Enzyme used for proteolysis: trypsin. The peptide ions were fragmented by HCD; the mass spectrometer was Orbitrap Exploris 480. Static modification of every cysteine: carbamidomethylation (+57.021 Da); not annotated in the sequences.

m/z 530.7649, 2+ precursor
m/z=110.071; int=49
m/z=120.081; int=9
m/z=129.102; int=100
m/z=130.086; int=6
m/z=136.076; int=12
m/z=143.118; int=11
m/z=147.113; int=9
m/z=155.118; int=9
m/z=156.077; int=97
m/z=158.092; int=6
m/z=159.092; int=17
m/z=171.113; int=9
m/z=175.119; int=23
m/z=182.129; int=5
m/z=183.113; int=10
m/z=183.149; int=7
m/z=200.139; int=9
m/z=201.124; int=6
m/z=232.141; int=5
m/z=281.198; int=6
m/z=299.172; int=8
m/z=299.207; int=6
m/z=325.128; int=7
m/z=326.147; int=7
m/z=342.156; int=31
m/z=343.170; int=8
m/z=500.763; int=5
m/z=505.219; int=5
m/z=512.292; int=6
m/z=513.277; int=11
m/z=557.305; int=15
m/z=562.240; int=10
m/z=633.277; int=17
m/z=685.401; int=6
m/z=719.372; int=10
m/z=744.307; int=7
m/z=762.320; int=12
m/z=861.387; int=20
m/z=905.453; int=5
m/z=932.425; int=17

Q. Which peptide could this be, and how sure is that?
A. KAVEAGYWH
Assignment confidence: 99%

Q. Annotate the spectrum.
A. 110.07 [immonium H], 136.08 [immonium Y], 143.12 [int AV-CO], 156.08 [y1], 159.09 [immonium W], 171.11 [int AV], 182.13 [b2-H2O], 183.11 [b2-NH3], 200.14 [b2], 281.20 [b3-H2O], 299.21 [b3], 342.16 [y2], 505.22 [y3], 562.24 [y4], 633.28 [y5], 719.37 [b7], 744.31 [y6-H2O], 762.32 [y6], 861.39 [y7], 905.45 [b8], 932.43 [y8]

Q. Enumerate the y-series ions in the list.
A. y1, y2, y3, y4, y5, y6, y7 and y8.

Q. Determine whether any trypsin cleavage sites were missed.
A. 1, on the C-terminal side of K1.

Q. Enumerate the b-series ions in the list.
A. b2, b3, b7 and b8.

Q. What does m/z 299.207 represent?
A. The peak at m/z 299.207 is assigned to b3, which represents the first 3 residues (KAV), charge 1+.